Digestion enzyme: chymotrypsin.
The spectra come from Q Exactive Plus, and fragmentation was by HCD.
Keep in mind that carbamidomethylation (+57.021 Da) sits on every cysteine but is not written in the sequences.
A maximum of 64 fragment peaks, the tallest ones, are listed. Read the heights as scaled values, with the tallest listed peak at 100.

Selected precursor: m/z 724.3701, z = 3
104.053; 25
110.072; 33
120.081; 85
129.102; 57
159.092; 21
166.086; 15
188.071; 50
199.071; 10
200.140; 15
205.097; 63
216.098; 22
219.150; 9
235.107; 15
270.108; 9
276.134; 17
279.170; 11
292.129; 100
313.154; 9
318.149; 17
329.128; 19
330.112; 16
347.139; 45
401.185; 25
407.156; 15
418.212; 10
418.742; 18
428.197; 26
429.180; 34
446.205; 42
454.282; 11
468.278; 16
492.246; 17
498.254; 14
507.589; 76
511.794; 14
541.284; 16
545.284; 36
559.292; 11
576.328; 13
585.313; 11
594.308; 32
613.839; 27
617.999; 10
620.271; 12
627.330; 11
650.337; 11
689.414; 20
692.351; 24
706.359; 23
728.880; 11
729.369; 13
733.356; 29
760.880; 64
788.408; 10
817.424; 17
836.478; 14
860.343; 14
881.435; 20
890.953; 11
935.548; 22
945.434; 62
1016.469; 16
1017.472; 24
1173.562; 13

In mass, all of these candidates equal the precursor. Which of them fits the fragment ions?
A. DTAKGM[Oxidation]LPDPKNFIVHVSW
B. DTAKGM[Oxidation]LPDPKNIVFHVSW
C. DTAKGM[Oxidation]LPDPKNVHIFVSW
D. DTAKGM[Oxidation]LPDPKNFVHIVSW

Best fit: C

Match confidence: secure
Matched peaks: 205.097: y1 | 292.129: y2 | 788.408: y6 | 613.839: y10(2+) | 620.271: b6 | 733.356: b7 | 945.434: b9 | 692.351: b13(2+) | 760.880: b14(2+) | 817.424: b15(2+) | 890.953: b16(2+) | 199.071: b2-18 | 270.108: b3-18 | 881.435: b9-64 | 318.149: internal GM[Oxidation]L | 576.328: internal PKNVH | 689.414: internal PKNVHI | 104.053: imm M | 110.072: imm H | 120.081: imm F | 159.092: imm W